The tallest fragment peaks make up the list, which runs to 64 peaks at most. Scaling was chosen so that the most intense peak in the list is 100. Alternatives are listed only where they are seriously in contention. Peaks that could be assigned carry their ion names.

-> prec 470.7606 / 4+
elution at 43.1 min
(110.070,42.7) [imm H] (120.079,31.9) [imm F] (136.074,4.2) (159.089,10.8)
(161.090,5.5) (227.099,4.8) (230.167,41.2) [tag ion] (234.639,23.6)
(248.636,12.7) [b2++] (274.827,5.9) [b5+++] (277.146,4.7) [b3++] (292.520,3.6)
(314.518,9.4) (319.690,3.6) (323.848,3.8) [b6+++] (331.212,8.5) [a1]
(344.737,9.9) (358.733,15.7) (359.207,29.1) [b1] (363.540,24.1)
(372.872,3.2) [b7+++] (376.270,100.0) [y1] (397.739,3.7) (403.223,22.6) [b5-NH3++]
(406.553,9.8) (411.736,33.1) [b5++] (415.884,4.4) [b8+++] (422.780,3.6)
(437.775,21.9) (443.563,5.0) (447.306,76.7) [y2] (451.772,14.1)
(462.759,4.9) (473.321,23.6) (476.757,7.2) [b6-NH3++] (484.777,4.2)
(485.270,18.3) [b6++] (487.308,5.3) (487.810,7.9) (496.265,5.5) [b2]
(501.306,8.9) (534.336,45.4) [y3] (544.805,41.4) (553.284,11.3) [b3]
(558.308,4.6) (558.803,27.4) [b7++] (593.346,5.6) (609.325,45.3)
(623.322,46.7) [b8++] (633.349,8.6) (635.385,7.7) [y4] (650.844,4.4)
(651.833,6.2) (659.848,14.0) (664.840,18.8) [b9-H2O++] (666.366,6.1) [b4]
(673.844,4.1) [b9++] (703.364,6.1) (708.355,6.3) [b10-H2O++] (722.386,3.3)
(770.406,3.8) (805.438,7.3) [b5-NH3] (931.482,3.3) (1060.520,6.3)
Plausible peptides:
1. [+229.1629]-EHGIRFFETSAK[+229.1629] 0.99
PTMs: a TMT 6/10/11-plex tag on the N-terminus and a TMT 6/10/11-plex tag on K12 | Theoretical neutral mass: 1879.0358 Da | Error: -11.9 ppm | Intensity explained: 62% | Bonds covered: 11 of 11 | From protein: Ras-related protein Rab-10 (Rab10, P61027) | Location: 143-154 | Precursor neutral mass: 1879.013 Da

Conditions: Source organism: Mus musculus. Conditions of this sample: run type: fraction series; material: striatum; mixed conditions: vehicle + L-dopa and sitagliptin + L-dopa; fraction: fraction 09. The protease used was trypsin. Peptides were fragmented with HCD and the spectra were recorded on Orbitrap Exploris 240.